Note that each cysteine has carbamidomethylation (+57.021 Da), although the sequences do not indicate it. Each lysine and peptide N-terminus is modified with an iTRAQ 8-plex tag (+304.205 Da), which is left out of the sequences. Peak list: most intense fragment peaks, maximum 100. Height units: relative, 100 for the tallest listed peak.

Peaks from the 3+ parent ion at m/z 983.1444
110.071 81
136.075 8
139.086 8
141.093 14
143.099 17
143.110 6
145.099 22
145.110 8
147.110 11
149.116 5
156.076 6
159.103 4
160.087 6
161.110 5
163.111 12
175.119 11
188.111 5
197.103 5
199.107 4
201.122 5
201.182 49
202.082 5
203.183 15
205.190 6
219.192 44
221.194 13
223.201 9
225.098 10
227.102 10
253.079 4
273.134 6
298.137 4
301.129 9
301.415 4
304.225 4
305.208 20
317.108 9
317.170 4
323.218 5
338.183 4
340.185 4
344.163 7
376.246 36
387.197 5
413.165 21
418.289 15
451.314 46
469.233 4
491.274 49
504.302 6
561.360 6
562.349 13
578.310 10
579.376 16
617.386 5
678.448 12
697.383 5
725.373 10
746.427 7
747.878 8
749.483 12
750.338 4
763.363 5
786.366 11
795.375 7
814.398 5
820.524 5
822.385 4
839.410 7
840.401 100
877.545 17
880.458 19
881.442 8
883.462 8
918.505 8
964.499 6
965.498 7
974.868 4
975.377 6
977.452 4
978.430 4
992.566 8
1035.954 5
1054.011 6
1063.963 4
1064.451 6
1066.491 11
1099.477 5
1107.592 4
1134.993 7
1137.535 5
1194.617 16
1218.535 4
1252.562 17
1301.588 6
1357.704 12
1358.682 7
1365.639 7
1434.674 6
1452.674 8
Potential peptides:
#1 ADSFDPEADLSHYSDDGAAVQK with an M+1 precursor	90%
Modifications: only the fixed ones; Molecular formula: C113[13C]14H192N32[15N]2O46; Calculated mass: 2945.4140 Da; Matched intensity: 56%; Measured neutral mass: 2946.411 Da (M+1 peak); Order taken from the database: P6-E7
Peak identities: 840.401 (b5); 110.071 (immonium H); 491.274 (b2); 451.314 (y1); 376.246 (b1); 413.165 (int. DPEA); 877.545 (y6); 1252.562 (b9); 1194.617 (y9); 579.376 (y2); 562.349 (y2-NH3); 1357.704 (y10); 749.483 (y4); 678.448 (y3); 786.366 (b12-H2O 2+); 1066.491 (b7); 225.098 (int. SH); 227.102 (int. PE); 578.310 (b3); 725.373 (b4); 301.129 (int. HY); 1452.674 (b11); 136.075 (immonium Y); 747.878 (y11 2+); 992.566 (y7); 795.375 (b12 2+); 839.410 (y13-NH3 2+); 1134.993 (b19 2+); 1365.639 (b10); 1434.674 (b11-H2O); 273.134 (int. HY-CO); 1054.011 (y17 2+); 197.103 (int. SH-CO); 1099.477 (b18 2+); 201.122 (int. LS); 697.383 (a4); 1137.535 (b8); 820.524 (y5); 298.137 (int. PEA); 822.385 (b5-H2O); 1063.963 (b17 2+); 199.107 (int. PE-CO); 1107.592 (y8); 338.183 (int. LSH)

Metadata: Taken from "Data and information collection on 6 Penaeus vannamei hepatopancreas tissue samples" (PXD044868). Taxonomy: Penaeus vannamei. The sample: material: hepatopancreas; treatment: white spot syndrome virus infection; time: 12 h post infection. Peptides were produced with trypsin as the protease. The spectra were recorded on Q Exactive HF.